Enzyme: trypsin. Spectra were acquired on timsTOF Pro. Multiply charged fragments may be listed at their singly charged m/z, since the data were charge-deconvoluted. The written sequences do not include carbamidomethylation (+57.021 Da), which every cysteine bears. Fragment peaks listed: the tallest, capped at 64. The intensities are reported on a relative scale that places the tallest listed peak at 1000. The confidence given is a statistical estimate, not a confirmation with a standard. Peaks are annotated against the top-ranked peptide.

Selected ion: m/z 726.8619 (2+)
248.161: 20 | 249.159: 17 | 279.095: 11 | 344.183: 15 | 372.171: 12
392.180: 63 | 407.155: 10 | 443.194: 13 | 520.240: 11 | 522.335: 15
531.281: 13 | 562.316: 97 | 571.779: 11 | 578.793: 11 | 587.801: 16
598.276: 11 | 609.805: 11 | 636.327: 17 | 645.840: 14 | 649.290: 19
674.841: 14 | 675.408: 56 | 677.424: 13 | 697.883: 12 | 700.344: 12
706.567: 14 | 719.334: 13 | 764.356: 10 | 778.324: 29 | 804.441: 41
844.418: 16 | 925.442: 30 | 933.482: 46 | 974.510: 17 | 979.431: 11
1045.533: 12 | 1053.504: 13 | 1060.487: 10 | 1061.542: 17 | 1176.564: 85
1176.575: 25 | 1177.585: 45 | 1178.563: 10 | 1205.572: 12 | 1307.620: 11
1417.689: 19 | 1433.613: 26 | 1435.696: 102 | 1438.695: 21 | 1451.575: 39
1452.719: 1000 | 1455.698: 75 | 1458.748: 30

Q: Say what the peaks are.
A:
precursor: 1452.719
y4: 562.316
b3: 392.180
y5: 675.408
y7: 933.482
y6: 804.441
b6: 778.324
y9: 1176.575
y2: 248.161
b5: 649.290
y10-H2O^2: 636.327
a2: 249.159
y8: 1061.542
y8^2: 531.281
b9: 1205.572
b4: 520.240

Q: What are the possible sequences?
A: YIDQEELNK(+72.02)TK
Certainty: 90%
Runners-up: -

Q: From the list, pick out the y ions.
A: y2, y4, y5, y6, y7, y8 and y9.